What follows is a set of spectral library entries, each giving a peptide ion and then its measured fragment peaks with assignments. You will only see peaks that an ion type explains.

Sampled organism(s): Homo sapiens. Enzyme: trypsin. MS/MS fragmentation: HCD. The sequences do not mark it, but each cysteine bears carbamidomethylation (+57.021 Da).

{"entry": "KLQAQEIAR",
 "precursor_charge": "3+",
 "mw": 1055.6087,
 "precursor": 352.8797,
 "m_z": [246.158, 488.287, 359.243, 175.120, 370.248, 599.320, 441.286, 470.276, 229.131, 212.141, 242.188, 200.105, 158.094, 698.389, 424.260, 569.345, 299.672, 681.362, 242.152, 552.318, 224.178, 313.189, 616.346, 413.289, 180.125, 225.161, 185.628, 329.149, 423.274, 185.130, 342.216],
 "intensity": [1.000, 0.938, 0.834, 0.522, 0.386, 0.354, 0.331, 0.206, 0.202, 0.179, 0.155, 0.149, 0.123, 0.120, 0.117, 0.115, 0.113, 0.096, 0.095, 0.086, 0.083, 0.062, 0.057, 0.052, 0.047, 0.040, 0.039, 0.038, 0.037, 0.021, 0.020],
 "label": ["y2", "y4", "y3", "y1", "b3", "y5-NH3", "b4", "y4-H2O", "y2-NH3", "b4-H2O 2+", "b2", "internal-QA", "y1-NH3", "b6", "b4-NH3", "b5", "y5-H2O 2+", "b6-NH3", "internal-LQ", "b5-NH3", "b2-H2O", "internal-LQA", "y5", "a4", "y3 2+", "b2-NH3", "b3 2+", "internal-AQE", "b4-H2O", "internal-IA", "y3-NH3"]}
Confidence in the match: confident, 99%